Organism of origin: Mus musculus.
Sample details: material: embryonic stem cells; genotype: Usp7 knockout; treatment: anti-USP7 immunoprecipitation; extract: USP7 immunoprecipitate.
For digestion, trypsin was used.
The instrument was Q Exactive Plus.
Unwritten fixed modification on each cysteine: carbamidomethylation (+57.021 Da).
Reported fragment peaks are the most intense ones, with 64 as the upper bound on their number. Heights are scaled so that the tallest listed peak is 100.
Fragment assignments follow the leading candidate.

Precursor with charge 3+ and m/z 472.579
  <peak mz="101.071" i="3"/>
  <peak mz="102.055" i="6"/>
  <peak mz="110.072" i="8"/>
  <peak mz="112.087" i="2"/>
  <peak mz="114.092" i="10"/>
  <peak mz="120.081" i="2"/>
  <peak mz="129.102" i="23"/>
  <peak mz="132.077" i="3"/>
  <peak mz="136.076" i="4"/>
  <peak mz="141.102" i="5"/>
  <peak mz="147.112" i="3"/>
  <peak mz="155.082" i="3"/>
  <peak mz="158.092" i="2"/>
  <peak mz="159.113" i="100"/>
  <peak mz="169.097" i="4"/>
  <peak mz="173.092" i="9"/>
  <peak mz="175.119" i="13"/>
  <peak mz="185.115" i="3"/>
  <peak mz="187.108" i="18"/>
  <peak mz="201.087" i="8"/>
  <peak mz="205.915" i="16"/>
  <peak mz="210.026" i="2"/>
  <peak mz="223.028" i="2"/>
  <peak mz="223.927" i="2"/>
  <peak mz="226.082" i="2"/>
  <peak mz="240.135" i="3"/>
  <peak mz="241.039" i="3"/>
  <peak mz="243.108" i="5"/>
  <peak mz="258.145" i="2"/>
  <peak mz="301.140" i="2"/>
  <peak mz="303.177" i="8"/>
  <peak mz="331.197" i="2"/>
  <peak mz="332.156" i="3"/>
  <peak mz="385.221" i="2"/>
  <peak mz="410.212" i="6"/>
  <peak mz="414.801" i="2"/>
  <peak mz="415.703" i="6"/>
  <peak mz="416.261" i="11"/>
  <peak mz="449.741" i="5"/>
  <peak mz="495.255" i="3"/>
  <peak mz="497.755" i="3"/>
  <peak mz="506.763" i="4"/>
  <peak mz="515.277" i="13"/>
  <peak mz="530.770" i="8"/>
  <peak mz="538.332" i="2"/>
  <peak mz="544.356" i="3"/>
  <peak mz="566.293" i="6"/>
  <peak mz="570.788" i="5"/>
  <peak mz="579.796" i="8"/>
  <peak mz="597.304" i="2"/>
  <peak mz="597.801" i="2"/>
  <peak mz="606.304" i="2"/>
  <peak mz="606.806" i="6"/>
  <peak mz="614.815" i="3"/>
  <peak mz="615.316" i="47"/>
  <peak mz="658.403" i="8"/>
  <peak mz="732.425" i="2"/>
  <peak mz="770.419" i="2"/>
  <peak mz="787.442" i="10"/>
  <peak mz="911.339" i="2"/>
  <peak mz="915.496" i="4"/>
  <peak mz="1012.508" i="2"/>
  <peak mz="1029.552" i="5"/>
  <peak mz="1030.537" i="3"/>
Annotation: 101.071 imm(Q), 102.055 imm(E), 112.087 imm(R-NH3), 158.092 y1-NH3, 159.113 a2, 169.097 b2-H2O, 173.092 int(AE-CO), 175.119 y1, 187.108 b2, 201.087 int(AE), 240.135 b3-H2O, 243.108 int(NQ), 258.145 b3, 303.177 y2, 385.221 y6-H2O++, 416.261 y3, 449.741 y7-NH3++, 506.763 y8-NH3++, 515.277 y8++, 544.356 y4, 570.788 y9-H2O++, 579.796 y9++, 606.304 y10-H2O++, 606.806 y10-NH3++, 615.316 y10++, 658.403 y5, 770.419 y6-NH3, 787.442 y6, 915.496 y7, 1012.508 y8-NH3, 1029.552 y8
Suggested sequence: SVAENQENKLQR - 99%
Molecular formula: C57H98N20O22 | Calculated mass: 1414.7165 Da | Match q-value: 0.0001 | Protein match: Mediator of RNA polymerase II transcription subunit 17 (Med17, Q8VCD5) | Precursor neutral mass: 1414.715 Da | Stretches of unproven order: S1-V2